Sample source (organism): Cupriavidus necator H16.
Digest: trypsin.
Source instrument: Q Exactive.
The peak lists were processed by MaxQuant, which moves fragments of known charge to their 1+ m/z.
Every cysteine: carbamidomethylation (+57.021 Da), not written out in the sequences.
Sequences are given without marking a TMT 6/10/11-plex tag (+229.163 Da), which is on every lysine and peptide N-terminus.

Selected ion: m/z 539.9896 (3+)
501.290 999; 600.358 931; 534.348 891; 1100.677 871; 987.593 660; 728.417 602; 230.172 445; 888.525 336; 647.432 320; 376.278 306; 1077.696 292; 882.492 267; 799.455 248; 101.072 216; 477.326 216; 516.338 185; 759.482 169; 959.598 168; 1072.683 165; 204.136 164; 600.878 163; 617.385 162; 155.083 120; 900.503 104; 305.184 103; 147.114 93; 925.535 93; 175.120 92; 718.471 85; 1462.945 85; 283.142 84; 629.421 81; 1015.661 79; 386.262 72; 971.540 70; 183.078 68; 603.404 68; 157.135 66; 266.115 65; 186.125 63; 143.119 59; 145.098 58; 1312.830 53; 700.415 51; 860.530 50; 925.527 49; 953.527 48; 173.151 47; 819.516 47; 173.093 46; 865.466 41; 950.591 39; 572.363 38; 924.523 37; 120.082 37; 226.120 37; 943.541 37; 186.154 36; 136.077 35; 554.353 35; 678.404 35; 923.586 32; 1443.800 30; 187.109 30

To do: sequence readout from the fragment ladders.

Precursor m/z 539.9896, charge 3+, neutral mass 1616.947 Da.

y ions, from the C-terminus, starting at water plus a proton (19.018):
y1 376.278: +357.260 = K(+229.16)
y2 477.326: +101.048 = T
y3 534.348: +57.022 = G
y4 647.432: +113.084 = L/I
y5 718.471: +71.039 = A
y6 819.516: +101.045 = T
From the end of the y ladder to the whole peptide (MH+): 798.44 = a stretch of undetermined residues

b series, reading in from the N-terminus, initial value a proton (1.007):
b? 386.262: +385.255 = perhaps R, or G + V, after taking off the terminal +229.16 (order unknown)
b? 501.290: +115.028 = D
b? 600.358: +99.068 = V
b? 728.417: +128.059 = Q
b? 799.455: +71.038 = A
b? 900.503: +101.048 = T
b? 971.540: +71.037 = A

From these steps alone: (385.255 Da)DVQATALGTK. L = Leu or Ile.

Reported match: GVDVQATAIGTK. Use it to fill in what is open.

[+229.1629]-GV accounts for the 385.255 gap (calc. 385.253).
Peptide mass: 1616.950 Da (calculated).

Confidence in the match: very strong
Peak annotations: 101.072 Imm-Q | 145.098 int(AT-28) | 155.083 int(AT-18) | 173.093 int(AT) | 230.172 cleaved tag | 376.278 y1 | 386.262 b2 | 477.326 y2 | 501.290 b3 | 516.338 y3-18 | 534.348 y3 | 572.363 a4 | 600.358 b4 | 629.421 y4-18 | 647.432 y4 | 718.471 y5 | 728.417 b5 | 799.455 b6 | 819.516 y6 | 882.492 b7-18 | 900.503 b7 | 943.541 a8 | 953.527 b8-18 | 971.540 b8